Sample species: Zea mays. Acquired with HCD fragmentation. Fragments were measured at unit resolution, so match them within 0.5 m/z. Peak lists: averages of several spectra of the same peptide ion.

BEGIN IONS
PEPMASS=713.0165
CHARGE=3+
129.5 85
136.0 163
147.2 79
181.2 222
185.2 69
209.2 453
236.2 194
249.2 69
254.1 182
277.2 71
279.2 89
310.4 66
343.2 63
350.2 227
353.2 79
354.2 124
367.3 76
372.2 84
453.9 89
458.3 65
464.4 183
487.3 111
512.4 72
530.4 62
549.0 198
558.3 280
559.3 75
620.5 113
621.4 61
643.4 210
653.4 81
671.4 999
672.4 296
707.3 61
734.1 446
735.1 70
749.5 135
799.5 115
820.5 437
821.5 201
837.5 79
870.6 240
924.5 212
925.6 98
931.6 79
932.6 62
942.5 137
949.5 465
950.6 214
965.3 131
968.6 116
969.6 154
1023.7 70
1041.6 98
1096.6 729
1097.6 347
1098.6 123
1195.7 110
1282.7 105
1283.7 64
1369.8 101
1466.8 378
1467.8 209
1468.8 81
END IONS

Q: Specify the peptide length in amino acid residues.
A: The peptide is 19 residues long.

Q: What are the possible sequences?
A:
* HAYDALPSSVFEAERPGYK: confident, 99%

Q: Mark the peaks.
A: 136.0 immonium Y; 147.2 y1; 181.2 a2; 209.2 b2; 310.4 y2; 350.2 y3-NH3; 354.2 b3-H2O; 367.3 y3; 372.2 b3; 464.4 y4; 487.3 b4; 512.4 b10-H2O++; 549.0 y9++; 558.3 b5; 559.3 b5 iso1; 620.5 y5; 621.4 y5 iso1; 643.4 a6; 653.4 b6-H2O; 671.4 b6; 672.4 b6 iso1; 707.3 precursor-H2O+++; 734.1 y13++; 749.5 y6; 820.5 y7; 821.5 y7 iso1; 924.5 b9-H2O; 925.6 b9-H2O iso1; 931.6 y8-H2O; 942.5 b9; 949.5 y8; 950.6 y8 iso1; 965.3 y17++; 1023.7 b10-H2O; 1041.6 b10; 1096.6 y9; 1097.6 y9 iso1; 1195.7 y10; 1282.7 y11; 1283.7 y11 iso1; 1369.8 y12; 1466.8 y13; 1467.8 y13 iso1

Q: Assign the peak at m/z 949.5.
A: The ion y8 accounts for m/z 949.5: the last 8 residues (EAERPGYK), charge 1+.

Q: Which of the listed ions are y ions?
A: y1, y2, y3, y4, y5, y6, y7, y8, y9, y10, y11, y12, y13 and y17.